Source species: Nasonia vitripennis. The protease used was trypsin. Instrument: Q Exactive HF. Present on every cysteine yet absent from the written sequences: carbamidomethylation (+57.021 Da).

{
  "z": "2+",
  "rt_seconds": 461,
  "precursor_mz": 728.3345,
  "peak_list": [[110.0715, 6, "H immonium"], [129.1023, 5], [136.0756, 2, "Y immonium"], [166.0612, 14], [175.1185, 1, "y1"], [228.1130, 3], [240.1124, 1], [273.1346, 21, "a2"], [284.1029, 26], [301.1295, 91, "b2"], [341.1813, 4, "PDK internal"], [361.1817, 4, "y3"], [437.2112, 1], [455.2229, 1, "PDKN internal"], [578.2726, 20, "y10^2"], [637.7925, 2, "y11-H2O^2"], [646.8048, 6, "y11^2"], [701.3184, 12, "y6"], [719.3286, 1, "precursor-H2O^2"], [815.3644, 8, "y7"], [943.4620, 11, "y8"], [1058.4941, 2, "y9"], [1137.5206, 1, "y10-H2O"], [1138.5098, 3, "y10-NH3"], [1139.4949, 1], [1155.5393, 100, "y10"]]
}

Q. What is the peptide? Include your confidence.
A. {"YHPDKNPNEGER": "firm"}

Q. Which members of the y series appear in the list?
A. y1, y3, y6, y7, y8, y9, y10 and y11.

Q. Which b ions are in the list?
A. b2.

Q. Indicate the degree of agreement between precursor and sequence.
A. The error is +0.4 ppm, given a calculated m/z of 728.3342.

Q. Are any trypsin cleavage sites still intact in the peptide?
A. Yes; the enzyme missed 1, after K5.